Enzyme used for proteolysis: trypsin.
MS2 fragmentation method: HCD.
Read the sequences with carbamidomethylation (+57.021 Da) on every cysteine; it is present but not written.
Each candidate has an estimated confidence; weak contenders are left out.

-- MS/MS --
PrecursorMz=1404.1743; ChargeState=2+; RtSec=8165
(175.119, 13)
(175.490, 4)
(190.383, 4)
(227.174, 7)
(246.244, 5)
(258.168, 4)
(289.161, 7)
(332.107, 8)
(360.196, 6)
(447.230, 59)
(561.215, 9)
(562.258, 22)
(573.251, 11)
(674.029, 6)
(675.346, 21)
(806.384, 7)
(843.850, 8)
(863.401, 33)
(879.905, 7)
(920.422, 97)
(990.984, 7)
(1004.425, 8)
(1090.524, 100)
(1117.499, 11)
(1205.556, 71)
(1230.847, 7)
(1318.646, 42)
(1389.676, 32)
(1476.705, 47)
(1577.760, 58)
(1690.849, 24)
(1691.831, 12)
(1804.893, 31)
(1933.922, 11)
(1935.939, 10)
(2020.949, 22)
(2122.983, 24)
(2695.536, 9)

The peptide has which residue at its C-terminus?
Arginine [R].

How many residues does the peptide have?
27 residues long.

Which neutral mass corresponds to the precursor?
Using (m/z − 1.00728) × 2, the mass is 2806.334 Da.

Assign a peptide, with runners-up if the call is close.
LISDEQTSENLTSAIDGLGGMLDSANR
Est. probability: 99%

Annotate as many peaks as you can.
175.12: y1; 227.17: b2; 289.16: y2; 332.11: internal SDE; 360.20: y3; 447.23: y4; 562.26: y5; 675.35: y6; 806.38: y7; 863.40: y8; 920.42: y9; 1090.52: y11; 1117.50: b10; 1205.56: y12; 1318.65: y13; 1389.68: y14; 1476.71: y15; 1577.76: y16; 1690.85: y17; 1804.89: y18; 1933.92: y19; 2020.95: y20

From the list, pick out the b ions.
b2 and b10.

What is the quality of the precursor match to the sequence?
Using the theoretical m/z of 1404.1718, one obtains an error of +1.8 ppm.